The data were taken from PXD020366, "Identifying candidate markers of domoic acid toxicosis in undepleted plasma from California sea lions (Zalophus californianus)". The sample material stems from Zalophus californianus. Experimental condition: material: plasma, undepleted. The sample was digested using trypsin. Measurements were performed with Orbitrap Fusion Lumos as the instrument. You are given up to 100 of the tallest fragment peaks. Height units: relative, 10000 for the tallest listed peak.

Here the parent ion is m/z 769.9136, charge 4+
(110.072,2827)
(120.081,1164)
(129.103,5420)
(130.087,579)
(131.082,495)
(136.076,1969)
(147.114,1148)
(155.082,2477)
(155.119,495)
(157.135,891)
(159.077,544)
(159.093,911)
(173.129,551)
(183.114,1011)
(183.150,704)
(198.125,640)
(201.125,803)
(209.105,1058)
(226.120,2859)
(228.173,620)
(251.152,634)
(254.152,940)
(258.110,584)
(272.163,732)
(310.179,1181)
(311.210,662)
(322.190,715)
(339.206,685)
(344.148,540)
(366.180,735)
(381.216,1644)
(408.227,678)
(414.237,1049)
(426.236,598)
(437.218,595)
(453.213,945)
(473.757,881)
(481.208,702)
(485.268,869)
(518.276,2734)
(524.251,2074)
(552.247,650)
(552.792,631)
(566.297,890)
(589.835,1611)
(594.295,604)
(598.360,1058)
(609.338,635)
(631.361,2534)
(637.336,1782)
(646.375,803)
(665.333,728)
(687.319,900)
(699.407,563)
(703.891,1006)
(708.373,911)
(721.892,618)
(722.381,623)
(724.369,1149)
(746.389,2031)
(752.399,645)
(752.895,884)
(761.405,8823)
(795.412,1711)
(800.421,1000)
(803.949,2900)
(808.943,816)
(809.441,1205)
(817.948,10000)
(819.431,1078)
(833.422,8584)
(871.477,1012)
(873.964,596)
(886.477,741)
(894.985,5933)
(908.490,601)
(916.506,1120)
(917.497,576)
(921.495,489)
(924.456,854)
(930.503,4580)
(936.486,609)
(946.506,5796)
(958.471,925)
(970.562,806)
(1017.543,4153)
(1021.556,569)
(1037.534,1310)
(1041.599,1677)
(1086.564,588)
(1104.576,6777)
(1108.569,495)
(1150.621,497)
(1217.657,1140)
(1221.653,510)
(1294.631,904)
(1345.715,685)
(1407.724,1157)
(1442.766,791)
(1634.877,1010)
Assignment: KVADALTTAVAHIDDLPGALSALSDLHAYK
Reliability: 0.99
Modifications: none; Calculated mass: 3075.6241 Da; Error: +0.4 ppm; Explained intensity: 77%; Protein match: Hemoglobin subunit alpha (HBA1, A0A6J2EM93); Taxon: Zalophus californianus; Neutral mass: 3075.625 Da; Order taken from the database: K1-V2, A3-D4, A5-L6, T8-V10
Peak annotations: 817.95 b(16)(2+) | 761.41 b(15)(2+) | 833.42 y(7) | 1104.58 y(10) | 894.99 b(18)(2+) | 946.51 y(8) | 129.10 y(1)-H2O | 930.50 b(19)(2+) | 1017.54 y(9) | 226.12 internal PGA | 110.07 immonium H | 518.28 y(4) | 631.36 y(5) | 155.08 internal PG | 746.39 y(6) | 136.08 immonium Y | 1041.60 b(11) | 381.22 y(3) | 589.84 b(12)(2+) | 809.44 b(16)-NH3(2+) | 310.18 y(2) | 147.11 y(1) | 1217.66 y(11) | 598.36 b(6) | 209.11 internal AH | 414.24 b(4) | 183.11 internal LS-H2O | 1634.88 b(16) | 703.89 b(14)(2+) | 453.21 internal SDLH | 254.15 internal TAV-H2O | 752.90 b(15)-NH3(2+) | 473.76 y(8)(2+) | 808.94 b(16)-H2O(2+) | 970.56 b(10) | 201.13 internal LS | 646.38 b(13)(2+) | 1442.77 y(14) | 886.48 b(18)-NH3(2+) | 366.18 internal HID | 272.16 internal TAV | 322.19 internal AHI | 481.21 internal HIDD | 1345.72 y(13) | 339.21 internal LPGA | 752.40 b(15)-H2O(2+) | 609.34 y(11)(2+) | 251.15 internal HI | 552.79 y(10)(2+) | 228.17 b(2) | 721.89 y(14)(2+) | 426.24 internal PGALS | 437.22 internal AHID | 1086.56 y(10)-H2O | 258.11 internal ADA | 130.09 y(1)-NH3 | 1021.56 b(21)-H2O(2+) | 699.41 b(7) | 173.13 internal LS-CO | 159.08 internal SA | 344.15 internal IDD | 131.08 internal SA-CO | 921.50 b(19)-H2O(2+)